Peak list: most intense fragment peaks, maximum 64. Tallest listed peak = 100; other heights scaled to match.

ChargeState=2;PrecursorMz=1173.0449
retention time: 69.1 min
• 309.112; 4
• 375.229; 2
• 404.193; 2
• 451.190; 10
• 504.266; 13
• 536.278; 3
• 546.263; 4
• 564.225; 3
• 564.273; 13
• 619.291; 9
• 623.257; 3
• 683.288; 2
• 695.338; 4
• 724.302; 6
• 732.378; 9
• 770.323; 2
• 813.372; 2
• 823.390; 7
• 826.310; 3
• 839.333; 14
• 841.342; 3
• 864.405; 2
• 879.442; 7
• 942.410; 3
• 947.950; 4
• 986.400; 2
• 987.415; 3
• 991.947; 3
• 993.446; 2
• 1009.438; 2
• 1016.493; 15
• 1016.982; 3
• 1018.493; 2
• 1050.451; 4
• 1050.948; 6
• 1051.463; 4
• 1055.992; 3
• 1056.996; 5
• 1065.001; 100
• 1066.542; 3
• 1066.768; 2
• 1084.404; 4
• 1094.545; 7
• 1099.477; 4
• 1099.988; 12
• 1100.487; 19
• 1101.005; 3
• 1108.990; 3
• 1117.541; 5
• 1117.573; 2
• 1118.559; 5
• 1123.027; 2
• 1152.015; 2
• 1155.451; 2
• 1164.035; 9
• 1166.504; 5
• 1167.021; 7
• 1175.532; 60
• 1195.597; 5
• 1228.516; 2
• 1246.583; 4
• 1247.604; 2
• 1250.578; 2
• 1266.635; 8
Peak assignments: [(375.23, "y3"), (504.27, "y4"), (619.29, "y5"), (732.38, "y6"), (879.44, "y7"), (1016.49, "y8"), (1117.54, "y9"), (1246.58, "y10"), (947.95, "y15^2+"), (1065.00, "y17^2+"), (451.19, "b4"), (564.27, "b5"), (724.30, "b6"), (839.33, "b7"), (986.40, "b8"), (1099.48, "b9"), (1228.52, "b10"), (1050.45, "b17^2+"), (1099.99, "b18^2+"), (1055.99, "y17-18^2+"), (546.26, "b5-18"), (536.28, "a5"), (1164.04, "parent-18^2+"), (623.26, "internal PHLC[Carbamidomethyl]D"), (770.32, "internal PHLC[Carbamidomethyl]DF"), (1050.95, "b17^2+ iso1"), (1100.49, "b18^2+ iso1")]
Top hit: TDPHLC[Carbamidomethyl]DFLETHFLDEEVK
ID confidence: very high, 99%
Calculated monoisotopic mass: 2344.0682 Da
Mass error: +3.0 ppm
Matched intensity: 61%
Backbone bonds with an ion: 16 of 18
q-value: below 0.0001
Source protein: Ferritin light chain (FTL, P02792)
Organism: Homo sapiens
Order not shown by the fragments: T1-D2, P3-H4

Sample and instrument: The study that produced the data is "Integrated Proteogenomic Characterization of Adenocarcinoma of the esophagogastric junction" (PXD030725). The sample derives from Homo sapiens. Recorded for this sample: material: esophagogastric junction tissue. Digestion was done with trypsin. Instrument used: autoflex.